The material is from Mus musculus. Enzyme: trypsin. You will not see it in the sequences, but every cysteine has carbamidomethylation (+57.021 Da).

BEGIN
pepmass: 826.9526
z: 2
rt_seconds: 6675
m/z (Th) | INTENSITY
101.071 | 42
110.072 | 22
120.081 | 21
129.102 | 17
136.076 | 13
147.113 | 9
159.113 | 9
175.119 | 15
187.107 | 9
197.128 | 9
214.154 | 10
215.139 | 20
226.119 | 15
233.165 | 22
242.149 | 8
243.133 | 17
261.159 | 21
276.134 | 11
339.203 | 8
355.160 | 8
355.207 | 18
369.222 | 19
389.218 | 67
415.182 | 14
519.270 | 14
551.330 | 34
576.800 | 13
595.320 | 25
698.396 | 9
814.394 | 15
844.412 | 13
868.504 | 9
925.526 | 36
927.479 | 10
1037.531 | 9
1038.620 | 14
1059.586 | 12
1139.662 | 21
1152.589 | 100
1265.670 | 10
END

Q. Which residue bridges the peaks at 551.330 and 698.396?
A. A difference of 147.066 is observed; it matches phenylalanine (F), residue mass 147.068.

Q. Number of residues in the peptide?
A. A total of 16 residues.

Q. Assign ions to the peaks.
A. 925.526 is y9; 551.330 is y5; 110.072 is Imm-H; 1139.662 is y11; 120.081 is Imm-F; 215.139 is a2; 355.207 is y3; 129.102 is y1-H2O; 243.133 is b2; 415.182 is b4; 698.396 is y6; 147.113 is y1; 868.504 is y8

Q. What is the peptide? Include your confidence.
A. IEGDVTLGGLFPVHAK
Assignment confidence: 99%